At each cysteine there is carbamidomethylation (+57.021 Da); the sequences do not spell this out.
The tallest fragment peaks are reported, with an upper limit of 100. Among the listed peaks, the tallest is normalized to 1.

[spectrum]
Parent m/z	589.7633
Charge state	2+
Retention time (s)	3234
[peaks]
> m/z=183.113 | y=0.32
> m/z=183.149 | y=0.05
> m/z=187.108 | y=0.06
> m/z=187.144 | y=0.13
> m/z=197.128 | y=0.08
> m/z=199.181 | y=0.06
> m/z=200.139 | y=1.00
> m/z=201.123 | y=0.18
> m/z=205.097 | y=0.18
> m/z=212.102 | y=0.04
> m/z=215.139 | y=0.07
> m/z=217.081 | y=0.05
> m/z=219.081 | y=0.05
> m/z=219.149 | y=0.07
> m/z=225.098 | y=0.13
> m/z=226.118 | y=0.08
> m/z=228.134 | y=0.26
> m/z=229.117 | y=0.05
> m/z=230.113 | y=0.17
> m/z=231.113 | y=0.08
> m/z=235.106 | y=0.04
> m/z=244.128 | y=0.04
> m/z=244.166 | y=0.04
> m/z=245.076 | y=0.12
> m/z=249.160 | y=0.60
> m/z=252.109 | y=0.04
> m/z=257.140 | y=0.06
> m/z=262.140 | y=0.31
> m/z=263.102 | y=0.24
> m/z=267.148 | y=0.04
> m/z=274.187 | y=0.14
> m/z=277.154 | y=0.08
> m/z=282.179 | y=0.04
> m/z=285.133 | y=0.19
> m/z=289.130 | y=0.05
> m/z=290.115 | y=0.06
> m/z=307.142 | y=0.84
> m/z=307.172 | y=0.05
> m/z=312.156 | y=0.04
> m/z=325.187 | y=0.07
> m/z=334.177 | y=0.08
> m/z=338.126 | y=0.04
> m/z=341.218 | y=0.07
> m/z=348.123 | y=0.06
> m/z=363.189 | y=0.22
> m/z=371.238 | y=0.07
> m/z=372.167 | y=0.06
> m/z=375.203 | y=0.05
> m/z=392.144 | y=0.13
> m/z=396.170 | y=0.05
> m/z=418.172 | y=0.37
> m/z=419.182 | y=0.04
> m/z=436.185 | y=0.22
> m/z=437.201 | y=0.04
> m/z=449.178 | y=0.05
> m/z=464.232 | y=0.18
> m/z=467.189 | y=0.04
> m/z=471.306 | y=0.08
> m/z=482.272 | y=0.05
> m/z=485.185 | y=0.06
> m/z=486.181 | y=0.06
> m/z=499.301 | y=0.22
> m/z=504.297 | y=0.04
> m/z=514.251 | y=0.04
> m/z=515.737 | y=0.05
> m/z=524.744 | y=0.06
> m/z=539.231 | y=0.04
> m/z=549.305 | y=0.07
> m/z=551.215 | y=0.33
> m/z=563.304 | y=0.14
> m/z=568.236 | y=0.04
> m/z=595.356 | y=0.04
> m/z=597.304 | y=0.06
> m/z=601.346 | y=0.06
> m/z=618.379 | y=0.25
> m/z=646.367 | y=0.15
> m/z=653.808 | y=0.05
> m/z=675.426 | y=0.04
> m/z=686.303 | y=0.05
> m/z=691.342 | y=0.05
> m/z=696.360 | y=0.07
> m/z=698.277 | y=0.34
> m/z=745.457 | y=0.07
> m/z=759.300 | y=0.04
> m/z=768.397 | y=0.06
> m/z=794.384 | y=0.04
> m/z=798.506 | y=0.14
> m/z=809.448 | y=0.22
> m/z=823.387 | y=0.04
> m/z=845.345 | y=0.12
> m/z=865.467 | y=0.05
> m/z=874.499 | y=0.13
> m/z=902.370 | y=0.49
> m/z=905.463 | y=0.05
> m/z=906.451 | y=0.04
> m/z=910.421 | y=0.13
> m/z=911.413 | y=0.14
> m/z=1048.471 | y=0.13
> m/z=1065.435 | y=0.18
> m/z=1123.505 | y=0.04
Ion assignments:
| m/z | ion |
|---|---|
| 307.142 | y2 +CK |
| 436.185 | y3 +E |
| 551.215 | y4 +D |
| 698.277 | y5 +F |
| 845.345 | y6 +F |
| 902.370 | y7 +G |
| 1065.435 | y8 +Y |
| 277.154 | b2 +IY |
| 334.177 | b3 +G |
| 290.115 | y2-NH3 |
| 418.172 | y3-H2O |
| 249.160 | a2 |
| 392.144 | FDE internal |
| 467.189 | GFFD internal |
Proposed sequence: IYGFFDECK, 99%
PTMs: only the fixed ones | Calculated monoisotopic mass: 1177.5114 Da | Precursor error: +0.6 ppm | Explained intensity: 31% | Observed mass: 1177.512 Da
Further peaks fit a co-eluting peptide: NLLTQFHSMEVTTDK (3+, m/z 588.62): b2 228.134, y2 262.140, b3 341.218, y3 363.189, y4 464.232, y5 563.304, y7 823.387, y8 910.421

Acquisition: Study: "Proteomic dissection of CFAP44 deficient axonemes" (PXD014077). Sample source (organism): Leishmania mexicana MHOM/GT/2001/U1103. Promastigotes extracted with 1% octylglucoside, then 1M NaCl; flagellar skeletons purified by sucrose gradient centrifugation; FASP tryptic digestion; LC-MS/MS on Q Exactive; label-free quantitation (SINQ). Experimental condition: strain: MHOM/GT/2001/U1103 Cas9 T7; material: flagellar skeletons (axonemes) of promastigotes; genotype: parental (Cas9 T7); extract: detergent- and salt-insoluble flagellar skeleton fraction. The digesting enzyme was trypsin. Tandem mass spectra were obtained on Q Exactive by means of HCD fragmentation.